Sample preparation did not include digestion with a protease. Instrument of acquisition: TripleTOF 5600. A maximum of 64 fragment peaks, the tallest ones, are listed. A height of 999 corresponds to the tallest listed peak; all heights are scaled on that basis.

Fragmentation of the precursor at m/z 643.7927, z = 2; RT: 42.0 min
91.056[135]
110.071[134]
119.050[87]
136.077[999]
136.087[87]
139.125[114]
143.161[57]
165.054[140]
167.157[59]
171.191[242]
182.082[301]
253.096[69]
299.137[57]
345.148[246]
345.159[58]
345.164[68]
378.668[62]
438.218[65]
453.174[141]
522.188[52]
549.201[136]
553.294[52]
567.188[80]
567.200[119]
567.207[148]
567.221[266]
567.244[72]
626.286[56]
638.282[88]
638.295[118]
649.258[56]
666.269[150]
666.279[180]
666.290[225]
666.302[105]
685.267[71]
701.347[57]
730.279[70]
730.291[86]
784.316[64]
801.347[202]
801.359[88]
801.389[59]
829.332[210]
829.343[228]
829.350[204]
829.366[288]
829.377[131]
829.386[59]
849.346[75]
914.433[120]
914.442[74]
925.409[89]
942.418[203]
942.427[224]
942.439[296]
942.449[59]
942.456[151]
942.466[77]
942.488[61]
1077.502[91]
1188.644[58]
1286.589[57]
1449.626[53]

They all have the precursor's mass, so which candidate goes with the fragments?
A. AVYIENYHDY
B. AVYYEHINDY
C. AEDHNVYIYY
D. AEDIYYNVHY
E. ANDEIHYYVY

C; AEDHNVYIYY. Matched b and y ions: 1 for A, 2 for B, 7 for C, 1 for D and 1 for E.

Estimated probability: 99%
Matched peaks: 110.071: imm(H) | 136.077: imm(Y) | 182.082: y1+ | 345.148: y2+ | 453.174: b4+ | 549.201: b5-H2O+ | 567.221: b5+ | 638.295: a6+ | 649.258: b6-NH3+ | 666.279: b6+ | 801.359: a7+ | 829.350: b7+ | 914.442: a8+ | 925.409: b8-NH3+ | 942.427: b8+